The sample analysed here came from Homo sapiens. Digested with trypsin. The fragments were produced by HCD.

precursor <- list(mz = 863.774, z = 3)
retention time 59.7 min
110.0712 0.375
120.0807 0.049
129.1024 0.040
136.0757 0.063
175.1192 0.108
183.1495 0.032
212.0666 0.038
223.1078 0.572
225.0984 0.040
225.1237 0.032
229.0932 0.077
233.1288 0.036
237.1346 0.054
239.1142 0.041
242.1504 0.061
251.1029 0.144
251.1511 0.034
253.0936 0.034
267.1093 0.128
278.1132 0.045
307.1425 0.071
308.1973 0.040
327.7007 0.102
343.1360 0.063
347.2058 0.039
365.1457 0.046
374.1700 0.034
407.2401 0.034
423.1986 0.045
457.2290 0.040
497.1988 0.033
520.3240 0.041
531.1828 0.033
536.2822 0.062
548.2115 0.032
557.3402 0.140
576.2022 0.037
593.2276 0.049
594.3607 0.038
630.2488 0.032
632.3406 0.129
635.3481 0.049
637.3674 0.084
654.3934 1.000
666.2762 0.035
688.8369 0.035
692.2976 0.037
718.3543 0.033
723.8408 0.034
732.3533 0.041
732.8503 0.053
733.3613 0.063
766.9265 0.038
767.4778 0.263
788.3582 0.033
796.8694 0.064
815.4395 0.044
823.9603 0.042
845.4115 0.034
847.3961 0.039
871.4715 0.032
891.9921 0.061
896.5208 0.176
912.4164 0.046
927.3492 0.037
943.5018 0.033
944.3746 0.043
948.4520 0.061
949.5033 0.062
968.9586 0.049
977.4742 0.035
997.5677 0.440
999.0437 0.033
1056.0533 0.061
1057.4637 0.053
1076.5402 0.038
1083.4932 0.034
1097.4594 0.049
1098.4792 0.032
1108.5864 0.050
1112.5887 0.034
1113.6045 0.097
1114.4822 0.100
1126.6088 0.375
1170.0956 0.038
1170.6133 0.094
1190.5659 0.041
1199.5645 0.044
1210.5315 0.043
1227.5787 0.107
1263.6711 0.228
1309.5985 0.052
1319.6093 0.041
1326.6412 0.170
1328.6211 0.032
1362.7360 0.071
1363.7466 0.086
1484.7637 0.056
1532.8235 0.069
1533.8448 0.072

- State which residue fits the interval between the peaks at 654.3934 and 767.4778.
  That is a gap of 113.0844, so it matches leucine or isoleucine (L/I) (residue mass 113.0841).

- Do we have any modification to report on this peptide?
  Modifications to report: none.

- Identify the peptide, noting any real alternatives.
  1. SYNNNVDHLGIVHETELPPLTAR	almost certain

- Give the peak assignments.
  110.0712 Imm-H
136.0757 Imm-Y
175.1192 y1
223.1078 a2
225.0984 internal DH-CO
229.0932 internal NN
237.1346 internal VH
239.1142 internal HE-CO
251.1029 b2
251.1511 internal HL
253.0936 internal DH
267.1093 internal HE
278.1132 internal YN
308.1973 internal LPP
327.7007 y6++
343.1360 internal NNN
347.2058 y3
365.1457 b3
407.2401 internal GIVH
423.1986 internal DHLG
497.1988 internal HETE
557.3402 y5
576.2022 b5-NH3
593.2276 b5
632.3406 y11++
637.3674 y6-NH3
654.3934 y6
692.2976 b6
723.8408 b13-NH3++
732.3533 b13++
732.8503 b13++ isotope
766.9265 y14++
767.4778 y7
788.3582 b14-NH3++
796.8694 b14++
847.3961 b15++
891.9921 y16++
896.5208 y8
927.3492 b8-NH3
944.3746 b8
949.5033 y17++
997.5677 y9
999.0437 y18++
1056.0533 y19++
1057.4637 b9
1097.4594 b10-NH3
1108.5864 y10-H2O
1114.4822 b10
1126.6088 y10
1170.0956 y21++
1210.5315 b11-NH3
1227.5787 b11
1263.6711 y11
1309.5985 b12-NH3
1326.6412 b12
1362.7360 y12
1363.7466 y12 isotope
1532.8235 y14

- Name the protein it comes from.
  TBC1 domain family member 3 (TBC1D3, Q8IZP1), residues 41 to 63; it is shared, with other genes numbering 10.

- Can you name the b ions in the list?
  b2, b3, b5, b6, b8, b9, b10, b11, b12, b13, b14 and b15.

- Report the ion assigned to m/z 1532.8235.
  m/z 1532.8235 represents y14, namely the last 14 residues (GIVHETELPPLTAR), charge 1+.